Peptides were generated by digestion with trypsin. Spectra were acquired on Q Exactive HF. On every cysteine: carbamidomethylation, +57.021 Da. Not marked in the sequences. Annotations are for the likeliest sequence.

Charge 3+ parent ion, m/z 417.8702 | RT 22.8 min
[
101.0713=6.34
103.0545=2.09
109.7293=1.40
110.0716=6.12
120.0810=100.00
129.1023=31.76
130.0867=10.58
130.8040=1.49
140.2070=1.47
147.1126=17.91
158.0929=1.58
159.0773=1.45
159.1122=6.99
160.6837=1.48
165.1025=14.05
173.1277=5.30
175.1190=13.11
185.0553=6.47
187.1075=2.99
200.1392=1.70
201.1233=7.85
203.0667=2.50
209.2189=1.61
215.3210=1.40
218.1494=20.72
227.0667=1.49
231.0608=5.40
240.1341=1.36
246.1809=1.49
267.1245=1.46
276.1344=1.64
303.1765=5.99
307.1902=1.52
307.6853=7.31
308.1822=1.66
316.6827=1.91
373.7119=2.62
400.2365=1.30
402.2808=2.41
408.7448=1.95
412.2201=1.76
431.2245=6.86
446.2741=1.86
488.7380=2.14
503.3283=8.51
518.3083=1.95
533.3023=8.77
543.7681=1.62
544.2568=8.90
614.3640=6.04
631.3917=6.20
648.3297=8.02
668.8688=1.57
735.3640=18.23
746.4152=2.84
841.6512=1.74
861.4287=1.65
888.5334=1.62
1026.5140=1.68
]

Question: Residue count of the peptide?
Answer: Residue count: 10.

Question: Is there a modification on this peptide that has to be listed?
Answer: Negative.

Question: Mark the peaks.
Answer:
mz,ion
147.1126,y1 +K
246.1809,y2 +V
402.2808,y3 +R
503.3283,y4 +T
631.3917,y5 +Q
746.4152,y6 +D
373.7119,y6^2+
431.2245,y7^2+ +D
488.7380,y8^2+ +D
276.1344,b2 +FQ
129.1023,y1-18
130.0867,y1-17
614.3640,y5-17
307.1902,y5-18^2+
307.6853,y5-17^2+
544.2568,y9-17^2+
203.0667,internal DD-28
231.0608,internal DD
101.0713,imm(Q)
120.0810,imm(F)

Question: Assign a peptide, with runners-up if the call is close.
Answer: {"FQDDDQTRVK": "99%"}